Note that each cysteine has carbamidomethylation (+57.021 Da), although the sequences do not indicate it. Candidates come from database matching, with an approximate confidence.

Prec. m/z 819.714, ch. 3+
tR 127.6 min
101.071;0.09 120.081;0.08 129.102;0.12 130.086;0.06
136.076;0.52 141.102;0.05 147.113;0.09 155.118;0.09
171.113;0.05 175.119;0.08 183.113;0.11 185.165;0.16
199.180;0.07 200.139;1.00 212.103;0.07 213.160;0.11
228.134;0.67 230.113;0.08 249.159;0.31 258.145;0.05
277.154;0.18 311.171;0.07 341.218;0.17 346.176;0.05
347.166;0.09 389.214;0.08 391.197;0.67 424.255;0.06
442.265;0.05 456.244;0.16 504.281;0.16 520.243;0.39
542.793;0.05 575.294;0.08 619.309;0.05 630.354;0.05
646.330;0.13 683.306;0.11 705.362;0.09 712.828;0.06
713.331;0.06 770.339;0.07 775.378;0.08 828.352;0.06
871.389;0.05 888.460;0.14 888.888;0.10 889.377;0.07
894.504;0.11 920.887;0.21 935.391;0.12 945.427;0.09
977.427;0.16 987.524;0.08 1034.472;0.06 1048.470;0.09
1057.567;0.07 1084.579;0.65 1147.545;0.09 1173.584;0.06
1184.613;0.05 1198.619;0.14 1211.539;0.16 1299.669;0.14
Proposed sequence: NIYILGEDDGGVYIDHYPM(ox)EK 0.99
Modified residues: oxidation on M19
Elemental formula: C110H161N25O37S
Bond coverage: 12 of 20
Ion assignments: 129.102 is y1-H2O, 130.086 is y1-NH3, 136.076 is immonium Y, 147.113 is y1, 171.113 is int. LG, 200.139 is a2, 228.134 is b2, 249.159 is int. IY-CO, 258.145 is y2-H2O, 277.154 is int. IY, 391.197 is b3, 456.244 is y4-CH4SO, 504.281 is b4, 520.243 is y4, 619.309 is y5-CH4SO, 683.306 is y5, 712.828 is y12^2, 713.331 is y12^2 M+1, 770.339 is y13^2, 871.389 is y7-CH4SO, 888.888 is y16-CH4SO^2, 920.887 is y16^2, 935.391 is y7, 945.427 is y17-CH4SO^2, 977.427 is y17^2, 1048.470 is y8, 1147.545 is y9-CH4SO, 1211.539 is y9

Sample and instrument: Cleavage enzyme: trypsin.